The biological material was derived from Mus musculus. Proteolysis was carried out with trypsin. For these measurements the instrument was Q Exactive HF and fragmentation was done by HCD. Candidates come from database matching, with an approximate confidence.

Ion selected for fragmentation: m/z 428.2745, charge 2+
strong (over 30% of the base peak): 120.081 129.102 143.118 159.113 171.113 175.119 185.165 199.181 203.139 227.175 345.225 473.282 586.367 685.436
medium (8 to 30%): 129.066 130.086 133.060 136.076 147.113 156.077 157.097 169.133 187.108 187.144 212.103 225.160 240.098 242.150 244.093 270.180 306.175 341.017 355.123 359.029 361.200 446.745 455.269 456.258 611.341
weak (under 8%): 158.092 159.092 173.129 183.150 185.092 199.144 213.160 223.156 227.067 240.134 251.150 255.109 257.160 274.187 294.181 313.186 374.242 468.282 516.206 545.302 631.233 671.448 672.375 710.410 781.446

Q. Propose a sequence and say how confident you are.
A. GLVIQAVR
ID confidence: very strong

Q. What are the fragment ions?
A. 143.118 (a2), 586.367 (y5), 473.282 (y4), 175.119 (y1), 685.436 (y6), 171.113 (b2), 345.225 (y3), 270.180 (b3), 456.258 (y4-NH3), 455.269 (y4-H2O), 257.160 (y2-NH3), 158.092 (y1-NH3), 274.187 (y2), 313.186 (internal-IQA)

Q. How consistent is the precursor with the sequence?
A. With a calculated m/z of 428.2742, the error comes to +0.8 ppm.

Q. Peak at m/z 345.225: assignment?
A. m/z 345.225 is y3: the last 3 residues (AVR), charge 1+.

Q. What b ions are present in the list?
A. b2 and b3.